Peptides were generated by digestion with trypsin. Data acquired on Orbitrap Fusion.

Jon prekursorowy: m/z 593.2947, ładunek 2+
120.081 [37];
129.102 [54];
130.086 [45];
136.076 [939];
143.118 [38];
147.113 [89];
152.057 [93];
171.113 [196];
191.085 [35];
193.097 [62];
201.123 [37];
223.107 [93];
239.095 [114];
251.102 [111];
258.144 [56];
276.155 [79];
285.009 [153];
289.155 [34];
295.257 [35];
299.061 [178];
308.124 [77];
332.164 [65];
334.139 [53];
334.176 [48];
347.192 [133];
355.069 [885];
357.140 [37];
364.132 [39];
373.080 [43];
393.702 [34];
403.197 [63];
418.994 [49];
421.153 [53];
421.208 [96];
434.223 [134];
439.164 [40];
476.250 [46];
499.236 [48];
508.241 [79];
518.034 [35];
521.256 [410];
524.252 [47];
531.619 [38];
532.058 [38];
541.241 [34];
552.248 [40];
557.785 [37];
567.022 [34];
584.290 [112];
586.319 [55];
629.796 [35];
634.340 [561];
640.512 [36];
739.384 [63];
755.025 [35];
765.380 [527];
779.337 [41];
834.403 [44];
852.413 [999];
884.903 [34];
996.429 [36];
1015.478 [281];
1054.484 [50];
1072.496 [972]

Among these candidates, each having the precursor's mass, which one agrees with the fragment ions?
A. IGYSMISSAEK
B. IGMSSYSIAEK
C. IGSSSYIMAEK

Option A, IGYSMISSAEK.

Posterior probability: 0.99
Annotated peaks: y8 at 852.413 | y10 at 1072.496 | Imm-Y at 136.076 | y6 at 634.340 | y7 at 765.380 | y5 at 521.256 | y9 at 1015.478 | b2 at 171.113 | y4 at 434.223 | y3 at 347.192 | parent-H2O++ at 584.290 | int(YS) at 251.102 | b4 at 421.208 | int(YS-CO) at 223.107 | y1 at 147.113 | y9++ at 508.241 | y2 at 276.155 | int(GYS) at 308.124 | int(SMI) at 332.164 | b4-H2O at 403.197 | y2-H2O at 258.144 | y1-H2O at 129.102 | y10-H2O at 1054.484 | b3 at 334.176 | y9-H2O++ at 499.236 | a5 at 524.252 | y1-NH3 at 130.086 | y8-H2O at 834.403 | b5 at 552.248 | int(GYSM) at 439.164 | a2 at 143.118 | int(IS) at 201.123